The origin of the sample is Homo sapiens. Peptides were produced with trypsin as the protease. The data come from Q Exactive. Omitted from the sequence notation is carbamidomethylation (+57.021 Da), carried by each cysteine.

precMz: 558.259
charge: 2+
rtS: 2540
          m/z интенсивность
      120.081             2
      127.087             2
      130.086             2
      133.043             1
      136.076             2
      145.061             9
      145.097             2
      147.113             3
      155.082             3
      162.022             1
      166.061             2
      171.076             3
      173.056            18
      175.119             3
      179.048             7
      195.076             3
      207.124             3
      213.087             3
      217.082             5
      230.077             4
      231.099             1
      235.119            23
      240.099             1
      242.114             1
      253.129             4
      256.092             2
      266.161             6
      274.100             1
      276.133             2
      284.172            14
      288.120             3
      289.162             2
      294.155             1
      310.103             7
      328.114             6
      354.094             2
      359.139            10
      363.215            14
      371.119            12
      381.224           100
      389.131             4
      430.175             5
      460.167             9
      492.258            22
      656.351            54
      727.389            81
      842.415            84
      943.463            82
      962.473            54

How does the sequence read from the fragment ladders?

In neutral form, the 2+ precursor at m/z 558.259 has a mass of 1114.503 Da.

The y series is read from the C-terminus and starts from water plus a proton (19.018):
y1 147.113: +128.095 = K
y2 284.172: +137.059 = H
y3 381.224: +97.052 = P
y5 656.351: +275.127 = a gap that may be F + Q, or K + M(+15.99) (this step gives no order)
y6 727.389: +71.038 = A
y7 842.415: +115.026 = D
y8 943.463: +101.048 = T
Remainder from the last y ion to MH+: 172.05 = a gap that may be D + G (this step gives no order)

b ions: N-terminus first, starting mass one proton (1.007):
b? 173.056: +172.049 = a gap that may be D + G (this step gives no order)
b? 274.100: +101.044 = T
b? 389.131: +115.031 = D
b? 460.167: +71.036 = A

Combined: [172.049 Da]TDA[275.127 Da]PHK. These steps give only the mass of each gap.

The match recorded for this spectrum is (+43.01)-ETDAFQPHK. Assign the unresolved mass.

(+43.01)-E accounts for the 172.049 gap (calc. 172.048).
FQ accounts for the 275.127 gap (calc. 275.127).
The whole peptide comes to 1114.504 Da, against 1114.503 measured.

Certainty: probable
Annotation: 120.081: imm(F); 130.086: y1-NH3; 145.061: a1; 147.113: y1; 173.056: b1; 207.124: internal PH-CO; 217.082: internal TD; 235.119: internal PH; 256.092: b2-H2O; 266.161: y2-H2O; 274.100: b2; 276.133: internal FQ; 284.172: y2; 288.120: internal TDA; 363.215: y3-H2O; 371.119: b3-H2O; 381.224: y3; 389.131: b3; 460.167: b4; 492.258: y4-NH3; 656.351: y5; 727.389: y6; 842.415: y7; 943.463: y8